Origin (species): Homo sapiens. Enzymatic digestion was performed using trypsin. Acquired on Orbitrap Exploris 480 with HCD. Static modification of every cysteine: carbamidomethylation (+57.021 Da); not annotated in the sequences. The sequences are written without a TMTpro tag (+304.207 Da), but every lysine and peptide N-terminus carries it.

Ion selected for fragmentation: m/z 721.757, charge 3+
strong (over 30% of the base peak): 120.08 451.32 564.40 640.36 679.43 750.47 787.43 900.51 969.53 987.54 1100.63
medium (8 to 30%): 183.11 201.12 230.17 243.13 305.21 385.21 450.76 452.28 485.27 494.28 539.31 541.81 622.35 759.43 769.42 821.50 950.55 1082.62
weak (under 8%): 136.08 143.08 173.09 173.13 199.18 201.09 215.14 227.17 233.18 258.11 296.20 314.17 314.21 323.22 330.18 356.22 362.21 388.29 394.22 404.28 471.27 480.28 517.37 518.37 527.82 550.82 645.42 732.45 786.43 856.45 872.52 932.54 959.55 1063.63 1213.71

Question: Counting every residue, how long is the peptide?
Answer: The peptide is 14 residues long.

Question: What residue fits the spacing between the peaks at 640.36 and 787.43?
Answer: Taking the difference yields 147.07, in agreement with phenylalanine (F), residue mass 147.07.

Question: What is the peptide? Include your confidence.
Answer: FSTFLSLLEAADLK [very high]

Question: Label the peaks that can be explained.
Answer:
* 451.32 = y1+
* 787.43 = b4+
* 969.53 = b6-H2O+
* 987.54 = b6+
* 564.40 = y2+
* 120.08 = F immonium
* 679.43 = y3+
* 750.47 = y4+
* 640.36 = b3+
* 900.51 = b5+
* 1100.63 = b7+
* 821.50 = y5+
* 622.35 = b3-H2O+
* 243.13 = internal LE
* 950.55 = y6+
* 201.12 = internal LS
* 1082.62 = b7-H2O+
* 452.28 = b1+
* 305.21 = cleaved tag
* 183.11 = internal LS-H2O
* 769.42 = b4-H2O+
* 539.31 = b2+
* 759.43 = a4+
* 215.14 = internal LE-CO
* 173.13 = internal LS-CO
* 227.17 = internal LL
* 199.18 = internal LL-CO
* 1063.63 = y7+
* 258.11 = internal AAD
* 932.54 = y6-H2O+
* 314.17 = internal LEA
* 314.21 = internal LSL
* 296.20 = internal LSL-H2O
* 201.09 = internal EA
* 959.55 = a6+
* 732.45 = y4-H2O+
* 872.52 = a5+
* 173.09 = internal EA-CO
* 1213.71 = b8+
* 356.22 = internal LLE
* 143.08 = internal AA

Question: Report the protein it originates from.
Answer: Periostin (POSTN, Q15063), residues 509 to 522.

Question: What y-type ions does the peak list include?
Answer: y1, y2, y3, y4, y5, y6 and y7.

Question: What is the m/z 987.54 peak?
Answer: The identity of the m/z 987.54 peak is b6+: the first 6 residues (FSTFLS), charge 1+.